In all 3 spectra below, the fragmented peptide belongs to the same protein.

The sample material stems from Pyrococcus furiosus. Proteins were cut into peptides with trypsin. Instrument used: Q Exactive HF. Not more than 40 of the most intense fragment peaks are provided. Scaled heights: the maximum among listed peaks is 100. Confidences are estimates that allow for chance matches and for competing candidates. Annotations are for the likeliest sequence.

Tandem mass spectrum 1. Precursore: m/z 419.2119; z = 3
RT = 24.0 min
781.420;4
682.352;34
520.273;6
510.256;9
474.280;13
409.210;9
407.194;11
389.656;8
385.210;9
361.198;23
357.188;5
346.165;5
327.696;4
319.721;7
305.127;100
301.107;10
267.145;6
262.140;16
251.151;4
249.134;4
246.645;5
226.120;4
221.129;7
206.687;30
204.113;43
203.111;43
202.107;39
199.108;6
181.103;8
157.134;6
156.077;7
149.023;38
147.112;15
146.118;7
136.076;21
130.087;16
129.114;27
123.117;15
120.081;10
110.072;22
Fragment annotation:
y1: 147.11
y2: 262.14
y3: 409.21
y4: 510.26
b3: 407.19
b4: 520.27
y1-NH3: 130.09
immonium F: 120.08
immonium Y: 136.08
Shortlist:
#1 YKDIPETFDK [confident]

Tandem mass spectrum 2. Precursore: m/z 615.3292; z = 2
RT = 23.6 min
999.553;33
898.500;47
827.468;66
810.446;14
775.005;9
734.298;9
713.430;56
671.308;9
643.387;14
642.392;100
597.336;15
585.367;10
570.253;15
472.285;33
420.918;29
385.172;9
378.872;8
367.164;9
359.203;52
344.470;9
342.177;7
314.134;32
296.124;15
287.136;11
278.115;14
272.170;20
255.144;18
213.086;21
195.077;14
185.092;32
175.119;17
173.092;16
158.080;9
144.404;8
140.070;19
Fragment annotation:
y1: 175.12
y2: 272.17
y3: 359.20
y4: 472.29
y5: 585.37
y6: 642.39
y7: 713.43
y8: 827.47
y9: 898.50
y10: 999.55
y2-NH3: 255.14
y3-NH3: 342.18
y8-NH3: 810.45
b2-H2O: 213.09
b3-H2O: 314.13
b4-H2O: 385.17
b6-H2O: 570.25
internal TA: 173.09
internal SP: 185.09
internal TAN: 287.14
Shortlist:
#1 ETTANAGLISPR [confident]

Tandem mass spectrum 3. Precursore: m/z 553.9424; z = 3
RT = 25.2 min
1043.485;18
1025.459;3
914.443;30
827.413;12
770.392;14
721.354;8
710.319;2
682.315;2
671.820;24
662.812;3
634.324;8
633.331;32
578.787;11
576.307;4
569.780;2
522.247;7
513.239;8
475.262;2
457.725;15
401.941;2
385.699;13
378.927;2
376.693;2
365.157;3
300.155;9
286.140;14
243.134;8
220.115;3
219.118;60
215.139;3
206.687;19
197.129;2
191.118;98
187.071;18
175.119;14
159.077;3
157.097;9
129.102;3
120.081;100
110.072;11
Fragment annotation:
y1: 175.12
y4: 475.26
y5: 576.31
y6: 633.33
y7: 770.39
y7++: 385.70
y8: 827.41
y9: 914.44
y9++: 457.73
y10: 1043.49
y10++: 522.25
y11++: 578.79
y13++: 671.82
y14++: 721.35
y7-H2O++: 376.69
y10-H2O++: 513.24
y11-H2O++: 569.78
y13-H2O++: 662.81
a2: 191.12
internal VG-CO: 129.10
internal VG: 157.10
internal GT: 159.08
internal GE: 187.07
internal EL-CO: 215.14
internal EL: 243.13
internal VGE: 286.14
internal GEL: 300.16
immonium H: 110.07
immonium F: 120.08
Shortlist:
#1 AFVGELESGHGTNSVR [confident]

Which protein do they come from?
TldE-like protein (PFDSM3638_05400, A0A5C0XNI3).

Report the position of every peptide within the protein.
YKDIPETFDK (103-112), AFVGELESGHGTNSVR (173-188), ETTANAGLISPR (316-327).

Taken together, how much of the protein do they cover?
38 of its 440 residues (9%).